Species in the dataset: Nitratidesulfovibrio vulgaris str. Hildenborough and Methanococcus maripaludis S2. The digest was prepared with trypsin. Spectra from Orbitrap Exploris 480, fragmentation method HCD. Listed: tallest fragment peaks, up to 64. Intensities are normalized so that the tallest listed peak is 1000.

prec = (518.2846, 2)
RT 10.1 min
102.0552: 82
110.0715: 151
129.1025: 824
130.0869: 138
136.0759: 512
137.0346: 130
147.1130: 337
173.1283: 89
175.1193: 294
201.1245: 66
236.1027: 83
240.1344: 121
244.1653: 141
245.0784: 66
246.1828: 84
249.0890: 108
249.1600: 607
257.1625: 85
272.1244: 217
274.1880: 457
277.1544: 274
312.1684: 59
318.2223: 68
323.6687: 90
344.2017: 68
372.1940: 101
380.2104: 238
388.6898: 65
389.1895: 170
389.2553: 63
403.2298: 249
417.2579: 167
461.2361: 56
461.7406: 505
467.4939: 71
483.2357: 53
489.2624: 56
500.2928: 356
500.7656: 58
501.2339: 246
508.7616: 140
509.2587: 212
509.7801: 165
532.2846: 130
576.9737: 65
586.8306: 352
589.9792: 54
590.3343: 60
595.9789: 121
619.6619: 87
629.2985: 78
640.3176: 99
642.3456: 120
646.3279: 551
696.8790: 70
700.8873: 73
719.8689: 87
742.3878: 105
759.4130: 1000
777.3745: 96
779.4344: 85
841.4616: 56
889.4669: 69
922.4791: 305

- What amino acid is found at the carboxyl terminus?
  R = arginine.

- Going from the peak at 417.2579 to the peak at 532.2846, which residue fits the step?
  It works out to 115.0267, which fits aspartate (D) (residue mass 115.0269).

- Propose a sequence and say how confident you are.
  * IYLNDKNR, probability 99%

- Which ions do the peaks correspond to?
  175.12 y1; 417.26 y3; 532.28 y4; 646.33 y5; 323.67 y5²⁺; 759.41 y6; 380.21 y6²⁺; 922.48 y7; 461.74 y7²⁺; 277.15 b2; 629.30 y5-NH3; 742.39 y6-NH3; 249.16 a2; 136.08 imm(Y)